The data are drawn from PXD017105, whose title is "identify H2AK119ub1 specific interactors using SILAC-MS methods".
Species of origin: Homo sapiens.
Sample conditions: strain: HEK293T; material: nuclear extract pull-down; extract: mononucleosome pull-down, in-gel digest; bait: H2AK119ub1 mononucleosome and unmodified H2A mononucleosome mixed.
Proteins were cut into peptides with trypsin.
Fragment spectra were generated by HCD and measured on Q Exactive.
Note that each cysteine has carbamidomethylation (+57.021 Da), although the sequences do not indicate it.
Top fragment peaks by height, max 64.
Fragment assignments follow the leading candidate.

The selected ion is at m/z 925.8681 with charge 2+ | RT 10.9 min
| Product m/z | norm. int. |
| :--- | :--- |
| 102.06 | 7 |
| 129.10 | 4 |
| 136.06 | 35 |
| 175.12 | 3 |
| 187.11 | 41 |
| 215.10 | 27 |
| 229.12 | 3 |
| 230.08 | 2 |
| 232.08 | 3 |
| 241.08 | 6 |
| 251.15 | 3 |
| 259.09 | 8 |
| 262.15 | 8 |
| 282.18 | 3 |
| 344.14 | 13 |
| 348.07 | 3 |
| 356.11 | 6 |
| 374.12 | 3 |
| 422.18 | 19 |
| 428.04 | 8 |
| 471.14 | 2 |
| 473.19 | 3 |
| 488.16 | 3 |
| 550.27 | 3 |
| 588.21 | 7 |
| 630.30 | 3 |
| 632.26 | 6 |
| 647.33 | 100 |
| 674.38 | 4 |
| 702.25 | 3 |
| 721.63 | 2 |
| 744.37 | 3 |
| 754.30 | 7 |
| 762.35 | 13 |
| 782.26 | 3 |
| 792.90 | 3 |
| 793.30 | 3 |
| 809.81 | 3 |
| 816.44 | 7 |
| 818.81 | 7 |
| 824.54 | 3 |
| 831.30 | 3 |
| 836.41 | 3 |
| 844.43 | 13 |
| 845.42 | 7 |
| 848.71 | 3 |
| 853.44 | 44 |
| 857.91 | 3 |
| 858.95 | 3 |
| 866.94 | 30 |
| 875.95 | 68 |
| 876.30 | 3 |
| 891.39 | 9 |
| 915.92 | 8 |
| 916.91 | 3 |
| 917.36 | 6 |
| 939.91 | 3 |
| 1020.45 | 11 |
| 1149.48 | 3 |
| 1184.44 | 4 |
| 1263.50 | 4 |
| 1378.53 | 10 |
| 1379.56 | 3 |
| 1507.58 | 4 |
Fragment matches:
m/z 175.12: y1
m/z 262.15: y2
m/z 422.18: y3
m/z 550.27: y4
m/z 647.33: y5
m/z 762.35: y6
m/z 891.39: y7
m/z 1020.45: y8
m/z 1149.48: y9
m/z 1263.50: y10
m/z 632.26: y10^2
m/z 1378.53: y11
m/z 1507.58: y12
m/z 754.30: y12^2
m/z 818.81: y13^2
m/z 215.10: b2
m/z 344.14: b3
m/z 473.19: b4
m/z 588.21: b5
m/z 702.25: b6
m/z 831.30: b7
m/z 630.30: y5-NH3
m/z 809.81: y13-H2O^2
m/z 187.11: a2
m/z 917.36: prec-NH3^2
m/z 229.12: internal VE
m/z 230.08: internal DN
m/z 241.08: internal EE-H2O
m/z 259.09: internal EE
m/z 356.11: internal EED-H2O
m/z 374.12: internal EED
m/z 488.16: internal EEDN
m/z 102.06: Imm-E
Possible identities:
  DVEEDNEEEDPKCSR: 99%
Modified residues: only the fixed ones; Formula: C71H111N21O35S; Monoisotopic mass: 1849.7272 Da; Error: -3.0 ppm; Backbone bonds with an ion: 13 of 14; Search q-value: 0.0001; Source protein: Lethal(3)malignant brain tumor-like protein 3 (L3MBTL3, Q96JM7); Stretches of unproven order: D1-V2